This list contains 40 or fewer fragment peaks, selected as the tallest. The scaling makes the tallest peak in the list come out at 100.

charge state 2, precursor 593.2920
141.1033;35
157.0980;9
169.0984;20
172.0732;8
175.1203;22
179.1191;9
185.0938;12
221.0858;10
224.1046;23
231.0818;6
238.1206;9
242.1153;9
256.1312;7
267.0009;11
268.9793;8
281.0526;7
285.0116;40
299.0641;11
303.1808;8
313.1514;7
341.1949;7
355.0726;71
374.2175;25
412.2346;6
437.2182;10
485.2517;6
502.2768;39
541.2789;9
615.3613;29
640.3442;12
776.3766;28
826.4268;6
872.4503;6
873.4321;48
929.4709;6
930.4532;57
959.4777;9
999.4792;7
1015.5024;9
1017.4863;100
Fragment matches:
ion	m/z
a2	141.1033
int(PS-CO)	157.0980
b2	169.0984
y1	175.1203
int(PS)	185.0938
int(PSG-H2O)	224.1046
b3-H2O	238.1206
int(PSG)	242.1153
b3	256.1312
y2	303.1808
b4	313.1514
y3	374.2175
y7++	437.2182
y4-H2O	485.2517
y6	776.3766
y7	873.4321
y8	930.4532
y9-H2O	999.4792
y9	1017.4863
Sequences that fit: {"APSGPC(+57.02)LQ(+0.98)AQR": 0.99}
Molecular formula: C48H80N16O17S
Precursor mass error: +7.3 ppm
Intensity explained: 58%
Cleavages seen: 7 of 10
Protein match: Neuronal PAS domain-containing protein 1 (NPAS1, Q99742)
Position in protein: 36-46
Taxon: Homo sapiens

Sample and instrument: The sample originates from Homo sapiens. The proteins were cleaved with trypsin. Fragmentation was carried out by HCD.